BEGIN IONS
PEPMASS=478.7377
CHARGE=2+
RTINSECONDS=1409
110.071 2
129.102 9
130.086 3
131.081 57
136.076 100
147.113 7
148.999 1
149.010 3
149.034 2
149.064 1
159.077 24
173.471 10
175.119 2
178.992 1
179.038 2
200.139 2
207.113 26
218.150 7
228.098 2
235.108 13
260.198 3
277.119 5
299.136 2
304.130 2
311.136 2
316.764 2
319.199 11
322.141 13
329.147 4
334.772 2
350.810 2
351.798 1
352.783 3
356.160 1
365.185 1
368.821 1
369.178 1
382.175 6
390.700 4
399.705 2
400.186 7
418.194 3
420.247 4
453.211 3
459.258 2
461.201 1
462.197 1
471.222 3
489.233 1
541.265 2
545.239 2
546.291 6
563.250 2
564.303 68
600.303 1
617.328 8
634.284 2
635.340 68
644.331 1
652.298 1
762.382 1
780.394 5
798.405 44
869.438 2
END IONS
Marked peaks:
y1	147.113
y2	218.150
y3	319.199
y4	420.247
y6	564.303
y7	635.340
y8	798.405
y8^2	399.705
y9	869.438
b2	159.077
b3	322.141
y1-18	129.102
y1-17	130.086
y2-18	200.139
y5-18	459.258
y6-18	546.291
y7-18	617.328
y8-18	780.394
y8-18^2	390.700
b3-18	304.130
b5-18	462.197
a2	131.081
internal AY-28	207.113
internal AY	235.108
immonium Y	136.076
Sequences that fit:
1) SAYASGTTAK | 99%
Calculated mass: 955.4611 Da; Bond coverage: 8 of 9; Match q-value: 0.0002; Species: Homo sapiens; Order not shown by the fragments: S5-G6

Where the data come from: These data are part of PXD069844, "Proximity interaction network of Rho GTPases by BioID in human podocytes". Material from Homo sapiens was analysed. The sample: material: immortalized podocytes, streptavidin pulldown; treatment: BioID bait Rac1; genotype: nucleotide-free mutant. Enzymatic digestion was performed using trypsin. What were the spectra measured on? Orbitrap Fusion.